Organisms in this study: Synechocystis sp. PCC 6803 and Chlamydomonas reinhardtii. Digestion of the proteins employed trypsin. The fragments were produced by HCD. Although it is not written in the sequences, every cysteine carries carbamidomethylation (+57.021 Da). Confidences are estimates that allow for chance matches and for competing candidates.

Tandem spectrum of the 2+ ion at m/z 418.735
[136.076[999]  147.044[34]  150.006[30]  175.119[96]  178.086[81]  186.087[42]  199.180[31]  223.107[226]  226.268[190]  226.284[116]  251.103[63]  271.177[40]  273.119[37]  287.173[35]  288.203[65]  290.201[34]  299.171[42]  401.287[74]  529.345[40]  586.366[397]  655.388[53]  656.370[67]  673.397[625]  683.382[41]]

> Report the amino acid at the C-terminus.
It is arginine (R).

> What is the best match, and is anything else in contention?
YSGQILR
P(correct): 99%
Next best: n/a

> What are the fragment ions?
{"136.076": "imm. Y", "175.119": "y1", "186.087": "internal GQ", "223.107": "a2", "251.103": "b2", "271.177": "y2-NH3", "273.119": "internal SGQ", "288.203": "y2", "299.171": "internal GQI", "401.287": "y3", "529.345": "y4", "586.366": "y5", "655.388": "y6-H2O", "656.370": "y6-NH3", "673.397": "y6"}

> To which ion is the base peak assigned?
Assignment for m/z 136.076: imm. Y, i.e. the immonium ion of tyrosine.

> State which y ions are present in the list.
y1, y2, y3, y4, y5 and y6.